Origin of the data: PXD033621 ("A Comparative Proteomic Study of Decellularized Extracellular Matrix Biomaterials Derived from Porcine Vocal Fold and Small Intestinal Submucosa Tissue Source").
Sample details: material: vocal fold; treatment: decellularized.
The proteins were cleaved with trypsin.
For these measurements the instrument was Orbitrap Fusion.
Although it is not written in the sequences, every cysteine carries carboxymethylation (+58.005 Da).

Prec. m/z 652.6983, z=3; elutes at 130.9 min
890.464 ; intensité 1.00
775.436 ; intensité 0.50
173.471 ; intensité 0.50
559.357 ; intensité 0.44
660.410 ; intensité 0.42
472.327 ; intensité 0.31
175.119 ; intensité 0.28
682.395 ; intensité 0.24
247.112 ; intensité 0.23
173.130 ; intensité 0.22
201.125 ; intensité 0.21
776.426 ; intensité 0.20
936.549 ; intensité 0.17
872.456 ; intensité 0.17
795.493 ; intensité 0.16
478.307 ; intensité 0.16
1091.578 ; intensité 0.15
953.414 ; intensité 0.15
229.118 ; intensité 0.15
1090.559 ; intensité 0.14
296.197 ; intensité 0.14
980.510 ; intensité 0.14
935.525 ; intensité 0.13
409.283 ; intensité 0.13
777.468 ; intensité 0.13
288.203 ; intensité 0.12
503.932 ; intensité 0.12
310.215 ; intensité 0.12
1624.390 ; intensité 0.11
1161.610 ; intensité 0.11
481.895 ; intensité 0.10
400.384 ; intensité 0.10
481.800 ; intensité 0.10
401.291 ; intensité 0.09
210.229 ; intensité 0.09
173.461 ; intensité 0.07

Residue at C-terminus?
It is arginine (R).

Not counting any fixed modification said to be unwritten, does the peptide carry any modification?
No, nothing to report.

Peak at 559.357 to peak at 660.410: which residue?
The step is 101.053; threonine (T) has residue mass 101.048 and matches it.

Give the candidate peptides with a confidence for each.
{"LPVVWSIASLDDTSALLR": 0.99}

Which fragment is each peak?
int. SI-CO: 173.13
y1: 175.12
int. SI: 201.13
int. LD: 229.12
y2: 288.20
int. PVV: 296.20
b3: 310.22
y3: 401.29
b4: 409.28
y4: 472.33
y5: 559.36
y6: 660.41
b6: 682.40
y7: 775.44
b7-H2O: 777.47
y8-H2O: 872.46
y8: 890.46
b9-H2O: 935.53
y11: 1161.61

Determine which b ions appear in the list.
b3, b4 and b6.

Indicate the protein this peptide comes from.
Desmoglein 3 (DSG3, A0A8D1Z3H4), residues 536 to 553 (other genes whose proteins hold it: 1).

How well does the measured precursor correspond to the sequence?
The theoretical value, m/z 652.6982, yields a relative error of +0.1 ppm.

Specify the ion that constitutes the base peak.
At m/z 890.464 the ion is y8, which denotes the last 8 residues (DDTSALLR), charge 1+.